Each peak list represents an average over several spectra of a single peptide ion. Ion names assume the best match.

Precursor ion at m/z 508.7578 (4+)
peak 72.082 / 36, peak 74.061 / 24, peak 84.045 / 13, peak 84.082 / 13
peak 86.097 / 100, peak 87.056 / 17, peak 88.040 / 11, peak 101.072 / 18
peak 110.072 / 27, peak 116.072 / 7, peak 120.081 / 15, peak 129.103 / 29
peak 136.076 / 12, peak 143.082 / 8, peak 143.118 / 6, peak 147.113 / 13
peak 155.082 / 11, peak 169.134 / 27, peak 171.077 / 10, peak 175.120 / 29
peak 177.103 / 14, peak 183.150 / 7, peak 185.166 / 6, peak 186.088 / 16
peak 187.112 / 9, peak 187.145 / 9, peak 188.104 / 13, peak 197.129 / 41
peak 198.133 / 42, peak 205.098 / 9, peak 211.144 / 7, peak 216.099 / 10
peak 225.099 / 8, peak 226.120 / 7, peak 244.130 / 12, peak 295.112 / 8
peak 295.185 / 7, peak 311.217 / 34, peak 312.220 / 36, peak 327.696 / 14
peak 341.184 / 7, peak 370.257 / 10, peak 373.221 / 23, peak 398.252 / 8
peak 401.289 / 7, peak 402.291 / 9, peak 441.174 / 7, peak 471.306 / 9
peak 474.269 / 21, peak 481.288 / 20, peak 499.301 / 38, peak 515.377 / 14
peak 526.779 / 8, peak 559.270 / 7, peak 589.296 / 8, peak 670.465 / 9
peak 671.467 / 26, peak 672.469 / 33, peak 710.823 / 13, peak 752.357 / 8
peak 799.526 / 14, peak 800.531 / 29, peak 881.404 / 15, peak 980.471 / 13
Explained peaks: 175.120: y1 +R, 373.221: y3 +PT, 187.112: y3 2+, 474.269: y4 +T, 589.296: y5 +D, 752.357: y6 +Y, 881.404: y7 +E, 980.471: y8 +V, 559.270: y9 2+ +H, 710.823: y12 2+ +N[+0.9840]TS, 398.252: b4, 499.301: b5 +T, 526.779: b10 2+, 481.288: b5-H2O, 370.257: a4, 471.306: a5, 441.174: internal-N[+0.9840]TSH, 72.082: immonium V, 74.061: immonium T, 84.045: immonium E-H2O, 86.097: immonium L/I, 88.040: immonium D, 110.072: immonium H, 136.076: immonium Y
Suggested sequence: ARGITIN[+0.9840]TSHVEYDTPTR
Est. probability: 99%
Other candidates: none found
Modified residues: deamidation on N7; Bond coverage: 11 of 17

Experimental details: Organism of origin: Escherichia coli. The data were collected using HCD fragmentation.